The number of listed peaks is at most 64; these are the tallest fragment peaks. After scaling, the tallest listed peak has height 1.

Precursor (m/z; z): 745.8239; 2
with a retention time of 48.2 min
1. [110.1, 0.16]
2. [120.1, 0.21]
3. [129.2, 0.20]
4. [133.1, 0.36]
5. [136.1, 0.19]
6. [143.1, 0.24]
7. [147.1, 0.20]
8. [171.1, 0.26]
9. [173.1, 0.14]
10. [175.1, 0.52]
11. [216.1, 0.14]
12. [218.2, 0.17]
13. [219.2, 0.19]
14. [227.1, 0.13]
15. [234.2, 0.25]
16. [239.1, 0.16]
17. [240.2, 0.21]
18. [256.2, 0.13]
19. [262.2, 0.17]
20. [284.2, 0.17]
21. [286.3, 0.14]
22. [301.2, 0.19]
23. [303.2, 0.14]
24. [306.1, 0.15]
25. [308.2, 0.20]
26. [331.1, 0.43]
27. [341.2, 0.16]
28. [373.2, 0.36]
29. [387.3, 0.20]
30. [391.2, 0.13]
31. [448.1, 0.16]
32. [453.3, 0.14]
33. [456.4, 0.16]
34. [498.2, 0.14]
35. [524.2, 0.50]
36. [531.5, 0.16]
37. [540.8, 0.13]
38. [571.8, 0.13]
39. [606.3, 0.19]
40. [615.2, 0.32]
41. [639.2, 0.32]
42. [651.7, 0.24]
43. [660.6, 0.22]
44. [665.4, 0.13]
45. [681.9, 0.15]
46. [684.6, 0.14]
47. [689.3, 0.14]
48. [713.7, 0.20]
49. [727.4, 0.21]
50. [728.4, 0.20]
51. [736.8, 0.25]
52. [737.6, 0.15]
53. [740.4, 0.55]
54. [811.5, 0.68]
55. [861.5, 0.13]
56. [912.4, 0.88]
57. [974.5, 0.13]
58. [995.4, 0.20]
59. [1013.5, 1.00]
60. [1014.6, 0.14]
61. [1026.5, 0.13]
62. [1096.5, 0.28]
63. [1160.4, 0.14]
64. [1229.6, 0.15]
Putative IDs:
1) IGC[+57.0215]M[+15.9949]TTATDAFMR, very strong, 99%
Modified residues: carbamidomethylation on C3 and oxidation on M4
Monoisotopic mass: 1489.6364 Da
Mass error: -2.1 ppm
Explained intensity: 44%
Cleavages seen: 12 of 12
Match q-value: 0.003
Measured neutral mass: 1489.633 Da
Termini: one end was not made by the enzyme
Order taken from the database: none
Labelled peaks: 1013.5: y9; 912.4: y8; 811.5: y7; 740.4: y6; 175.1: y1; 524.2: y4; 331.1: b3; 639.2: y5; 171.1: b2; 736.8: precursor-H2O(2+); 143.1: a2; 120.1: imm(F); 306.1: y2; 453.3: y3; 689.3: y12(2+); 1014.6: y9 M+1; 1160.4: y10; 303.2: a3

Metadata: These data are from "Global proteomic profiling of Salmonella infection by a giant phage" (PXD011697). Experimental condition: organism: Salmonella enterica serovar Typhimurium; material: cells; medium: M9CA medium with glucose. The enzyme used for digestion was trypsin. Data were collected on Orbitrap Fusion Lumos. Fragment tolerance: 0.5 m/z.